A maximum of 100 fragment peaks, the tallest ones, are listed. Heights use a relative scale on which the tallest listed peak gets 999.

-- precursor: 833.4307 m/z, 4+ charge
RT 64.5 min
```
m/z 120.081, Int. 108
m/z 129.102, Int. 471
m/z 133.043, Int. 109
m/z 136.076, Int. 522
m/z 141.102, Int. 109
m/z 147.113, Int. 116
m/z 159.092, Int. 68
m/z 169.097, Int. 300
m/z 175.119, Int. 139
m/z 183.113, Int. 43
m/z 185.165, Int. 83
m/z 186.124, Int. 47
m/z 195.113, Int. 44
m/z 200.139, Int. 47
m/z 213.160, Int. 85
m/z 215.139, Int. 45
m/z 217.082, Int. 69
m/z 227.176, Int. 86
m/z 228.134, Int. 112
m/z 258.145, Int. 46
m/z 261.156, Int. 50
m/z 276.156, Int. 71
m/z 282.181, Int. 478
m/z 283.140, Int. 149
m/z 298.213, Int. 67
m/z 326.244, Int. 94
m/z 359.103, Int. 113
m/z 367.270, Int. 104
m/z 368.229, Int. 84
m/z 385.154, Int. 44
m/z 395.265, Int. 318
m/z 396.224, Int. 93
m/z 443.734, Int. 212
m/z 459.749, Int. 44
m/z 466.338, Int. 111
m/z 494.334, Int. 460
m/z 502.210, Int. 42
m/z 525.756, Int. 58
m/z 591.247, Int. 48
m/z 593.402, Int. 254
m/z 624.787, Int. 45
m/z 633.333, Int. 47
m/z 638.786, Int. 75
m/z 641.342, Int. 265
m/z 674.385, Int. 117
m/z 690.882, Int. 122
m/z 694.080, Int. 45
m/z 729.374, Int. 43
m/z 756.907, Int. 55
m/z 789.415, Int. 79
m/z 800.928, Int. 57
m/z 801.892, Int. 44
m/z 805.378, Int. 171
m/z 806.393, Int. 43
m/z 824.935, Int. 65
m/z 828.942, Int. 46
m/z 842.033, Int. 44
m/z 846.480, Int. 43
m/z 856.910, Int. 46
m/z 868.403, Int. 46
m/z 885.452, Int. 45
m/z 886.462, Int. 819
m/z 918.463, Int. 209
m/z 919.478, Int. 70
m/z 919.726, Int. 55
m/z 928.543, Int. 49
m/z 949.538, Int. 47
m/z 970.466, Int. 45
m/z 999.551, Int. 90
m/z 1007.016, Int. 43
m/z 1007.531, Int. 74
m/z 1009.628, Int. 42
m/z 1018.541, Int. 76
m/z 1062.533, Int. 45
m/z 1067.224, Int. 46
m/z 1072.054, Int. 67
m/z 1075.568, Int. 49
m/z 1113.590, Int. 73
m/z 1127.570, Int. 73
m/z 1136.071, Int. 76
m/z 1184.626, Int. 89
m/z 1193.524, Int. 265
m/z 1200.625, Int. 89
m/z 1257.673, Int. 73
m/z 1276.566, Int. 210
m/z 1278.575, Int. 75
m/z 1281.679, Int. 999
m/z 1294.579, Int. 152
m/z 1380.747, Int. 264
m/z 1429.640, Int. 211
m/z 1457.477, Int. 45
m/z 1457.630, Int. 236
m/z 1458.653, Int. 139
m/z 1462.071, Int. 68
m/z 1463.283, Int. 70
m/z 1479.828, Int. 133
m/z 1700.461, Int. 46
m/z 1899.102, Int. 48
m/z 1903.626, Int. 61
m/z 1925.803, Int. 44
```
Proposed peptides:
* INERYELC(+57.02)DTYPALLVVPANIPDEELKR (0.99)
Modifications: carbamidomethylation on C8
Elemental formula: C148H236N38O47S
Precursor neutral mass: 3329.694 Da
Peak identities: 133.043 -> Imm-C(cam), 136.076 -> Imm-Y, 141.102 -> PA-CO internal, 169.097 -> PA internal, 175.119 -> y1, 185.165 -> LV-CO internal, 200.139 -> a2, 213.160 -> LV internal, 217.082 -> DT internal, 227.176 -> LL internal, 228.134 -> b2, 282.181 -> PAL internal, 283.140 -> PAN internal, 298.213 -> ALL internal, 326.244 -> LLV internal, 395.265 -> PALL internal, 396.224 -> PANI internal, 443.734 -> y7++, 494.334 -> PALLV internal, 593.402 -> PALLVV internal, 638.786 -> b10-H2O++, 641.342 -> y11++, 674.385 -> y5, 690.882 -> y12++, 789.415 -> y6, 805.378 -> b6, 886.462 -> y7, 918.463 -> b7, 928.543 -> y17-H2O++, 999.551 -> y8, 1113.590 -> y9, 1184.626 -> y10, 1193.524 -> b9, 1276.566 -> b10-H2O, 1281.679 -> y11, 1294.579 -> b10, 1380.747 -> y12, 1429.640 -> a11, 1457.630 -> b11, 1479.828 -> y13

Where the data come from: Organism(s): Homo sapiens. Digestion: trypsin. Dissociation method: HCD.